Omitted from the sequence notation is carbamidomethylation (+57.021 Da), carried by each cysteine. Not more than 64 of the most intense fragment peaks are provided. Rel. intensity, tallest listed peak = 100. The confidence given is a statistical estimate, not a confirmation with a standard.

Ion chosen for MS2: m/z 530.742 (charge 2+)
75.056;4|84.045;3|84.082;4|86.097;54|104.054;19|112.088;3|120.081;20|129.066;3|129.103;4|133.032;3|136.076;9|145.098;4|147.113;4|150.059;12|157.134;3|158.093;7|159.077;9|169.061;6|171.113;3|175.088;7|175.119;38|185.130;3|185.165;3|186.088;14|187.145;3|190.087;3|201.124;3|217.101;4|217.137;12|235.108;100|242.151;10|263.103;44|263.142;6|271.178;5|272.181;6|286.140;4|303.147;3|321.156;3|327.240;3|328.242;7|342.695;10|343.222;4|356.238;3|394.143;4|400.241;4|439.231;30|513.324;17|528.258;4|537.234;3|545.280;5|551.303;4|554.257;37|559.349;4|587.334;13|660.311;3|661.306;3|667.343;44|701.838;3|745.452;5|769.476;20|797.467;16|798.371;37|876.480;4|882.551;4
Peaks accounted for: immonium L/I at 86.097, immonium M at 104.054, immonium R-NH3 at 112.088, immonium F at 120.081, immonium Y at 136.076, y1-NH3 at 158.093, y1 at 175.119, a2 at 235.108, b2 at 263.103, y2-NH3 at 321.156, b3 at 394.143, y3 at 439.231, y4-NH3 at 537.234, y4 at 554.257, y5 at 667.343
Plausible peptides:
  DFMIDTYR [secure]
PTMs: none
Calculated mass: 1059.4695 Da
Backbone bonds with an ion: 5 of 7
Protein: Uncharacterized protein (SMACR_01844, A0A8S9A3L2)
Precursor neutral mass: 1059.469 Da

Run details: Derived from Sordaria macrospora. Mycelium ground in liquid nitrogen, lysed, SDS-denatured; biotinylated proteins enriched on Strep-Tactin Sepharose, short SDS-PAGE, in-gel trypsin digest, C18 StageTips; nanoLC C18 50 cm, Q Exactive HF, HCD, label-free quantification (MaxQuant). Sample details: material: mycelium; medium: Sordaria Westergaard's medium with 50 nM biotin and 40 mg/L arginine; time: 4 days growth; treatment: biotin boost 10 µM, 30 min; extract: biotin affinity purification (Strep-Tactin). Digestion: trypsin. Spectrometer: Q Exactive HF. Multiply charged fragments may be listed at their singly charged m/z, since the data were charge-deconvoluted.